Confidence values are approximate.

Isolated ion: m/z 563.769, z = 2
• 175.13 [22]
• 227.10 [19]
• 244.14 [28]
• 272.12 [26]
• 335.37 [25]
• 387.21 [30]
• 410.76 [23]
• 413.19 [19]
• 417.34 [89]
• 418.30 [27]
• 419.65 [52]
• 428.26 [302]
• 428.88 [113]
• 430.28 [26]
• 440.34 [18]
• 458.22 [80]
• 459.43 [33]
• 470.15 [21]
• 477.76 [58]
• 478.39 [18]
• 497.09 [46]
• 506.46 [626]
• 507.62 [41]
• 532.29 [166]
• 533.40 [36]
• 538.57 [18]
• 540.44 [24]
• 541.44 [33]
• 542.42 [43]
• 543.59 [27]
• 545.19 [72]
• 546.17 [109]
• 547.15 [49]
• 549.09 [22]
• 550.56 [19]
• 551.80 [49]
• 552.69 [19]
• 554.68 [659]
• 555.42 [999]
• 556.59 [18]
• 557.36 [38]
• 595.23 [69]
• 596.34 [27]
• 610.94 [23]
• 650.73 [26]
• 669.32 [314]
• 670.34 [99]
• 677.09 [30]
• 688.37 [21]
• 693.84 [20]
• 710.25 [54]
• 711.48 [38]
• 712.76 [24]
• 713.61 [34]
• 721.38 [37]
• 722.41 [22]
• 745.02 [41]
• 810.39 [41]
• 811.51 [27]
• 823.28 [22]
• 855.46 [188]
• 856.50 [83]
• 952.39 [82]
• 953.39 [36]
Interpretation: N(deam)GVWHDLER 99%
Mods: deamidation on N1
Formula: C49H71N15O16
Calculated mass: 1125.5203 Da
Cleavages seen: 8 of 8
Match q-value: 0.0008
Species: Butyrivibrio fibrisolvens
Observed mass: 1125.523 Da
Residues the ladder does not order: none
Fragment annotation: {"y1": 175.13, "a3": 244.14, "b3": 272.12, "y3": 417.34, "y3 isotope": 418.30, "y6++": 428.26, "b4": 458.22, "y7++": 477.76, "y8++": 506.46, "y4": 532.29, "y4 isotope": 533.40, "parent-H2O++": 554.68, "b5": 595.23, "b5 isotope": 596.34, "y5": 669.32, "y5 isotope": 670.34, "b6": 710.25, "b7": 823.28, "y6": 855.46, "y6 isotope": 856.50, "b8": 952.39, "b8 isotope": 953.39}

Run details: Recorded for this sample: medium: YCFA medium. Protein cleavage by trypsin. Fragment ions were generated by CID. Fragment masses are of low resolution, good to about 0.5 m/z.